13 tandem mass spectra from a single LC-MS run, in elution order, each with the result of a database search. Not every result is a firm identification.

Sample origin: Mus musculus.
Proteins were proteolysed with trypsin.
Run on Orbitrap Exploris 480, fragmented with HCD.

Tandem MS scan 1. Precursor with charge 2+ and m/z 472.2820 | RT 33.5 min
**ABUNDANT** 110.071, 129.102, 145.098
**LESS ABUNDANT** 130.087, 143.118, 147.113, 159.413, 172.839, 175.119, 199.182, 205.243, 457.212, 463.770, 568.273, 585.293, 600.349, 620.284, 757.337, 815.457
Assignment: unknown

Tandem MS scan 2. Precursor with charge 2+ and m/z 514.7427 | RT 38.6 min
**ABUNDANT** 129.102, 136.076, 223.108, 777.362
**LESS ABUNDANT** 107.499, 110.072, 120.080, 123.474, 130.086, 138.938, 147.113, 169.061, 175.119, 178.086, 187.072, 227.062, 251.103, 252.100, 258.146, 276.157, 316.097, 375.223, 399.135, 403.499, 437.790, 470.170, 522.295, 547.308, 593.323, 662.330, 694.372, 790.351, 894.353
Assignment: no peptide assigned

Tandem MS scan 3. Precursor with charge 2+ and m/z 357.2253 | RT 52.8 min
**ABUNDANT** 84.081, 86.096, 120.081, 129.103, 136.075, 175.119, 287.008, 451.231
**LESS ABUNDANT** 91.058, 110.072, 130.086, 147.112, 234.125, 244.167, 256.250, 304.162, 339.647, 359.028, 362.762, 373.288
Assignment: no confident match

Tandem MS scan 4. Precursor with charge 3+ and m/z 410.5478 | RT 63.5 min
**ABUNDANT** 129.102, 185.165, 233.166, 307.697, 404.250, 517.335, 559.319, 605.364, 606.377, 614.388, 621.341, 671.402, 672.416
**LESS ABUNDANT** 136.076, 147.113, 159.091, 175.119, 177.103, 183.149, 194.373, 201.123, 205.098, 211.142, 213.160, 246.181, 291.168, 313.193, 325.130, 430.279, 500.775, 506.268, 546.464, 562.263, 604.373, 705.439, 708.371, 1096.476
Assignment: unknown

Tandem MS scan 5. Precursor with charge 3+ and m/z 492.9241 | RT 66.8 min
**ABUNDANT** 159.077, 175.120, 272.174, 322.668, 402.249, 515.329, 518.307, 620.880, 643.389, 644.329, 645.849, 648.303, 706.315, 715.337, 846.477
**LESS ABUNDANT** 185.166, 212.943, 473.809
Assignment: DAYREAQQLVQR - very strong, 98%
PTMs: none
Calculated mass: 1475.7481 Da
Bonds covered: 6 of 11
Protein: Beta-adrenergic receptor kinase 1 (Grk2, Q99MK8)
Fragment assignments: a2 at 159.077, y1 at 175.120, y3 at 402.249, y4 at 515.329, y5 at 643.389, y10++ at 645.849, b6 at 706.315

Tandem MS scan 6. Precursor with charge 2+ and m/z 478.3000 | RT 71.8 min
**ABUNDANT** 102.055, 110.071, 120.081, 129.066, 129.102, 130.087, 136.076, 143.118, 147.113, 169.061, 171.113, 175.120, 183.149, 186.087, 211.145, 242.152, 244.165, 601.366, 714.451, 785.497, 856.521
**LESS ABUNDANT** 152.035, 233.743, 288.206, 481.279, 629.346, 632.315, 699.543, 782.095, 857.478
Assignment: VAALQNLVK - strong, 90%
PTMs: none
Calculated mass: 954.5862 Da
Bonds covered: 5 of 8
Protein: Importin subunit beta-1 (Kpnb1, P70168)
Fragment assignments: y1-H2O at 129.102, y1-NH3 at 130.087, a2 at 143.118, y1 at 147.113, b2 at 171.113, b3 at 242.152, y5 at 601.366, y6 at 714.451, y7 at 785.497, y8 at 856.521

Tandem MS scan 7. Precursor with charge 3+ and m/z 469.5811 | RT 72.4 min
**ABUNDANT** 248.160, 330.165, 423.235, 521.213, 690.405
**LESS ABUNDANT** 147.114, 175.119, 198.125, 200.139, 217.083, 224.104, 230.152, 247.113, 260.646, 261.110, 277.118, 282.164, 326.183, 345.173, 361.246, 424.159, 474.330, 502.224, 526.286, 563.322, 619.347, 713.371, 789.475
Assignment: no confident match

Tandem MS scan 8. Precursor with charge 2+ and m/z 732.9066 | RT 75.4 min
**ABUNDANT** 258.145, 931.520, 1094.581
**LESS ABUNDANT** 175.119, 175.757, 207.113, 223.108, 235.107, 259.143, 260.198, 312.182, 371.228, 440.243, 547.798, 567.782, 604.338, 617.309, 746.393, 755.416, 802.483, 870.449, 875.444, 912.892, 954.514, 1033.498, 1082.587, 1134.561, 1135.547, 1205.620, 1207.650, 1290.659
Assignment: none found

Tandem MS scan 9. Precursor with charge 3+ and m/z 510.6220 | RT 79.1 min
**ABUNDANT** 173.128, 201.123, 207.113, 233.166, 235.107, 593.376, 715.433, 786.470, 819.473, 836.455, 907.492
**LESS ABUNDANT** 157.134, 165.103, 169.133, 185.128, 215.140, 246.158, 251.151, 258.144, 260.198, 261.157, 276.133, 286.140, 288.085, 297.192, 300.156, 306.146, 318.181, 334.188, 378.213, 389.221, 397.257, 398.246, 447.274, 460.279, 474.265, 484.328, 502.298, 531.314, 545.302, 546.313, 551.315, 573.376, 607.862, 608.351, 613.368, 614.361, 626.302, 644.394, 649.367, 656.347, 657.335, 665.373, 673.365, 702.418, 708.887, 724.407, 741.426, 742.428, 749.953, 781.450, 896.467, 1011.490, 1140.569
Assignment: LSDIGEGIREVTIK - moderate, 80%
Fragment assignments: a2 at 173.128, b2 at 201.123, y2 at 260.198, y10++ at 551.315, y11++ at 607.862, y12++ at 665.373, y13++ at 708.887
Likely co-fragmented peptide: RLTLEQLQAVEAR (3+), giving y2 at 246.158, y4 at 474.265, b4 at 484.328, y5 at 545.302, b5 at 613.368, y6 at 673.365, b6 at 741.426

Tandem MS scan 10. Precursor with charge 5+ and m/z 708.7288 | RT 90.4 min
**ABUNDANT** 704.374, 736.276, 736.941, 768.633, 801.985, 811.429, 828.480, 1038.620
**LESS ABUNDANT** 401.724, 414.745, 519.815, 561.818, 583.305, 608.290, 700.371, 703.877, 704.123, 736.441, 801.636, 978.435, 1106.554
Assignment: SHETDGGSAHGDEEDDGPHFEPVVPLPDKIEVK - weak, 60%
Fragment assignments: y7++ at 414.745, y9++ at 519.815, internal-PDKIE at 583.305, b21+++ at 736.276, b22+++ at 768.633, y7 at 828.480, y9 at 1038.620

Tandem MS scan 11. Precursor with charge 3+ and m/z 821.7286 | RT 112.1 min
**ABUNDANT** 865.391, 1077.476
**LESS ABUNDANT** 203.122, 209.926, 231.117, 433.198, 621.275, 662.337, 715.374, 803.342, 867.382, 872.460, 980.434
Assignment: MVDQKLPGM[Oxidation]IGSLPDPFGEEMR - strong, 90%
PTMs: oxidation on M9
Calculated mass: 2462.1644 Da
Bonds covered: 6 of 21
Protein: Acid ceramidase (Asah1, Q9WV54)
Fragment assignments: a2 at 203.122, b2 at 231.117, y7++ at 433.198, y5 at 621.275, b6 at 715.374, y7 at 865.391, y8 at 980.434, y9 at 1077.476

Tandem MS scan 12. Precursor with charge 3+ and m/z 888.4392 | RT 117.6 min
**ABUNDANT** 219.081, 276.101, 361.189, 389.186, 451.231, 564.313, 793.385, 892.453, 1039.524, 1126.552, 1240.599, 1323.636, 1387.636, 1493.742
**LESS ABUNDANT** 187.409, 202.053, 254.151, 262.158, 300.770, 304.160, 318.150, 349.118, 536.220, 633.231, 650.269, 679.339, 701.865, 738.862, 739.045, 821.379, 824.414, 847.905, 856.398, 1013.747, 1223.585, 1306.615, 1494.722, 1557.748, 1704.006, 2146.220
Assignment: no reliable match

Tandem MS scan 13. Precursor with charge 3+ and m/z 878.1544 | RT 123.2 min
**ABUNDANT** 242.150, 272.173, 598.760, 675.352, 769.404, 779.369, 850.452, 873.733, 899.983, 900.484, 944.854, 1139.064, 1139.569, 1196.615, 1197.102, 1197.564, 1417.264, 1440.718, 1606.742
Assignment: no confident match